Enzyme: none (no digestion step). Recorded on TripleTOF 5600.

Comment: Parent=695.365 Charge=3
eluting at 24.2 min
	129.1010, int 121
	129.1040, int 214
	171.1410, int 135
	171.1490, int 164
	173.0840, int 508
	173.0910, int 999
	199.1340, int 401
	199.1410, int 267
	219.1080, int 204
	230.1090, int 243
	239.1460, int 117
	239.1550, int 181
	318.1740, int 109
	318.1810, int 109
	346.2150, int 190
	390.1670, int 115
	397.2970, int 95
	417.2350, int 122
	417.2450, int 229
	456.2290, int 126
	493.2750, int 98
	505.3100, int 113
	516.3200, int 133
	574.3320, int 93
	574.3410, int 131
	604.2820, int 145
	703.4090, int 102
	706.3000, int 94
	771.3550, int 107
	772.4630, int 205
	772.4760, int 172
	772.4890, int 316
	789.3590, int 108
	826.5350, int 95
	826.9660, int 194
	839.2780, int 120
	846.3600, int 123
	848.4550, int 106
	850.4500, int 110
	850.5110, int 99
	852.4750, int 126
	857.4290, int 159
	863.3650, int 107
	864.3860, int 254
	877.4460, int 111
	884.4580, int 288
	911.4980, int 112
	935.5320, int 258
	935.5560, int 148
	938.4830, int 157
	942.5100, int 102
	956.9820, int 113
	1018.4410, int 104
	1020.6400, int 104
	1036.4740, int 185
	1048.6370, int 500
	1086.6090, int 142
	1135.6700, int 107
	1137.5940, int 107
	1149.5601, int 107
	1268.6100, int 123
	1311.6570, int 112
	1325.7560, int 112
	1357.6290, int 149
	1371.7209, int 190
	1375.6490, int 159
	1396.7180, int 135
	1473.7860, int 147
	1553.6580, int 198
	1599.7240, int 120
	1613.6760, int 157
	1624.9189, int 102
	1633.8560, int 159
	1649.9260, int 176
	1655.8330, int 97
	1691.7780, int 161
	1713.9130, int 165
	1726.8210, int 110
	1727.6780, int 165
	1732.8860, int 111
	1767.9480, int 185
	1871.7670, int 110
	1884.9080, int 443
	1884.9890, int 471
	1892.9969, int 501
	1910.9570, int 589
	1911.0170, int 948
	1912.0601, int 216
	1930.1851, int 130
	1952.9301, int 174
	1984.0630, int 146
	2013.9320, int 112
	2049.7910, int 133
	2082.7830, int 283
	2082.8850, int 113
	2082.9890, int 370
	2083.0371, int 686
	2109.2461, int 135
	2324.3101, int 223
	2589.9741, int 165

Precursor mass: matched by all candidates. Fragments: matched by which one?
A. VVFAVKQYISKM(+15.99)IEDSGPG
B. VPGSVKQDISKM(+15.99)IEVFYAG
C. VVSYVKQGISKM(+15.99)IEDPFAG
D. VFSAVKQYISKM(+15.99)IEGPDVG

A, VVFAVKQYISKM(+15.99)IEDSGPG.

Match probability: 0.99
Fragment annotation: y2 = 173.0910; b9 = 1048.6370; b15++ = 884.4580; b2 = 199.1410; b8 = 935.5320; y3 = 230.1090; b4 = 417.2450; b17 = 1912.0601; b14++ = 826.9660; b3 = 346.2150; b15 = 1767.9480; y10 = 1036.4740; b7 = 772.4760; a2 = 171.1490; b5 = 516.3200; int M(+15.99)IE = 390.1670; int VFA = 318.1810; y11 = 1149.5601; b10 = 1135.6700; a9 = 1020.6400; y10-H2O = 1018.4410